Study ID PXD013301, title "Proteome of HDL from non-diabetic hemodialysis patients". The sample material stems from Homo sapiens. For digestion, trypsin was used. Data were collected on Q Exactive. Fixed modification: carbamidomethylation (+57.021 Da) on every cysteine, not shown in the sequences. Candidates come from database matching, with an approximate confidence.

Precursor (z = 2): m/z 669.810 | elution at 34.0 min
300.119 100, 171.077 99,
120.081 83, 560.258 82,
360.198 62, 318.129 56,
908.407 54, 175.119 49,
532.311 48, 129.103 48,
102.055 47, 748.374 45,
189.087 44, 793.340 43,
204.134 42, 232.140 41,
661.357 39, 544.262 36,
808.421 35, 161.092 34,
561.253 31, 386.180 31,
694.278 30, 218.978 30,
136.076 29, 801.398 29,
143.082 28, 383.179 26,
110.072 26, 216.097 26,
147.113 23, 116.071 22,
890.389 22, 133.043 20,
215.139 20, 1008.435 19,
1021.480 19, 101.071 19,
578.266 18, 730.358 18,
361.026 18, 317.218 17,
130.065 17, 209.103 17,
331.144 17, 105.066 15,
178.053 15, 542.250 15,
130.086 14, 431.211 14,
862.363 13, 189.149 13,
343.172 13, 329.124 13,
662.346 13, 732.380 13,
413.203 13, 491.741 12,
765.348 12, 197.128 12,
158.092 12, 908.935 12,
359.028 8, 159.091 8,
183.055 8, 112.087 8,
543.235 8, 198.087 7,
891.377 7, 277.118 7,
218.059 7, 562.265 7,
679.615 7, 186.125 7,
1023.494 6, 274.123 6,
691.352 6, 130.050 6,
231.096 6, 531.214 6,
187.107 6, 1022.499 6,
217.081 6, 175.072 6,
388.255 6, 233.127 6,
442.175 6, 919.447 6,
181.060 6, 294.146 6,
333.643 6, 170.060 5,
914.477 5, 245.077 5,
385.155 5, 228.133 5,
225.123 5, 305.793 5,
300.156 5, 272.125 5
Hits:
#1 STELCGLW(diox)QGR (confidence 90%)
Formula: C55H87N17O20S
Explained intensity: 42%
Cleavages seen: 9 of 10
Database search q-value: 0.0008
Precursor neutral mass: 1337.605 Da
Order not fixed by the main ion series: S1-T2
Matched peaks: imm(Q) 101.071; imm(E) 102.055; imm(R-17) 112.087; imm(C(cam)) 133.043; y1-17 158.092; imm(W) 159.091; a2 161.092; b2-18 171.077; y1 175.119; b2 189.087; y2 232.140; b3-18 300.119; b3 318.129; LCG internal 331.144; y3-17 343.172; y3 360.198; b4-18 413.203; b4 431.211; y4-18 560.258; y4 578.266; y5 691.352; y6 748.374; y7-17 891.377; y7 908.407; y8 1021.480